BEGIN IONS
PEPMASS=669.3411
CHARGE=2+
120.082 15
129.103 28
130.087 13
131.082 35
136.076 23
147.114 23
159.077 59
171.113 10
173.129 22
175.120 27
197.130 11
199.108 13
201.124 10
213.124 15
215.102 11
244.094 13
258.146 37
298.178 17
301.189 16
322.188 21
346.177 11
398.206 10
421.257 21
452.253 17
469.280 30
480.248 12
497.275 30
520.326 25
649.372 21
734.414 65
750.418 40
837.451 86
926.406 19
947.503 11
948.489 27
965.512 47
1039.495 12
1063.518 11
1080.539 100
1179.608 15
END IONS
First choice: SAVDQSTEVVFR (confidence 99%)
Modified residues: none; Chemical formula: C57H92N16O21; Calculated monoisotopic mass: 1336.6623 Da; Precursor mass error: +4.0 ppm; Backbone bonds with an ion: 10 of 11; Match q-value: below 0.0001; Order not shown by the fragments: S1-A2
Identified fragments: [(120.082, "Imm-F"), (131.082, "a(2)"), (159.077, "b(2)"), (171.113, "int AV"), (175.120, "y(1)"), (215.102, "int VD"), (244.094, "int DQ"), (258.146, "b(3)"), (322.188, "y(2)"), (421.257, "y(3)"), (520.326, "y(4)"), (649.372, "y(5)"), (750.418, "y(6)"), (837.451, "y(7)"), (947.503, "y(8)-H2O"), (948.489, "y(8)-NH3"), (965.512, "y(8)"), (1063.518, "y(9)-NH3"), (1080.539, "y(9)"), (1179.608, "y(10)")]

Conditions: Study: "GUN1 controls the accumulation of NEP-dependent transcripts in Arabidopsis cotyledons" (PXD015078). The sample was taken from Arabidopsis thaliana. Recorded for this sample: strain: Col-0; genotype: wild type; material: seedlings (cotyledons); treatment: none (no lincomycin); time: 6 days after sowing; extract: soluble protein fraction. The digest was prepared with trypsin. The experiment used Q Exactive as its mass spectrometer.